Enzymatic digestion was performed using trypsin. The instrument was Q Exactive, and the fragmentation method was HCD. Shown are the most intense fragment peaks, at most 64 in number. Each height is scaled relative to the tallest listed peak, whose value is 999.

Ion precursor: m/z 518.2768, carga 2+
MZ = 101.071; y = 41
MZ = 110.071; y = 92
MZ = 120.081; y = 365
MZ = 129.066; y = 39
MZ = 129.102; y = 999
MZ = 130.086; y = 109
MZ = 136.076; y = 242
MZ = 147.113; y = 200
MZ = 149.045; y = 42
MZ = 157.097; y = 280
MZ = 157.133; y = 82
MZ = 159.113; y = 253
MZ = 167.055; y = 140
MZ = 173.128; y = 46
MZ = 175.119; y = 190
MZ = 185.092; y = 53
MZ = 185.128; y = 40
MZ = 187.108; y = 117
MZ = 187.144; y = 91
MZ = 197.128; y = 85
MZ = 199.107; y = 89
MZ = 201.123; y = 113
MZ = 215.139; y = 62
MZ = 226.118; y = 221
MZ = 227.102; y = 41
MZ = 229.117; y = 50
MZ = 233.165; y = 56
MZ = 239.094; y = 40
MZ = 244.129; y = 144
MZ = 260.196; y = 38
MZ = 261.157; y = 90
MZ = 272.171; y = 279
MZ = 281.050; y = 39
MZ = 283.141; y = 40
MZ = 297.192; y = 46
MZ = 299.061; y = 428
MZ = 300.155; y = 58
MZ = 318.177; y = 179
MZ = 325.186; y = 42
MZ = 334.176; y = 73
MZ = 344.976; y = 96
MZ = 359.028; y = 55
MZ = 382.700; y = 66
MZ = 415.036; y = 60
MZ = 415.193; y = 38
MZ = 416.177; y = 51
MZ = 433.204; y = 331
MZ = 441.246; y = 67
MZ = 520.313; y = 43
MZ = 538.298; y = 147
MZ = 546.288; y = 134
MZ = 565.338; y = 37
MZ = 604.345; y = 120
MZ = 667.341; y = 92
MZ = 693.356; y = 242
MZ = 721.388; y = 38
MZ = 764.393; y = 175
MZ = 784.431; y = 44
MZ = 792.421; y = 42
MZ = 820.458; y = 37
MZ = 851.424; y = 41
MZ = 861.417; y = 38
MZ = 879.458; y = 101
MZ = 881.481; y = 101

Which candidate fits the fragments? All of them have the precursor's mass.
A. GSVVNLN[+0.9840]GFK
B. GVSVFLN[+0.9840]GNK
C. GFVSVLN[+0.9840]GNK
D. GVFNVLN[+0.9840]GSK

Answer: B
The number of matched b and y ions is 4 for A, 10 for B, 5 for C and 3 for D.

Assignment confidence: 0.99
What each peak is:
F immonium: 120.081
a2: 129.102
y1-NH3: 130.086
y1: 147.113
b2: 157.097
VS-CO internal: 159.113
VS internal: 187.108
LN[+0.9840]-CO internal: 201.123
b3-H2O: 226.118
LN[+0.9840] internal: 229.117
b3: 244.129
y2: 261.157
y3: 318.177
b4-H2O: 325.186
SVF internal: 334.176
y4-H2O: 415.193
y4-NH3: 416.177
y4: 433.204
y5: 546.288
y6: 693.356
y7: 792.421
y8: 879.458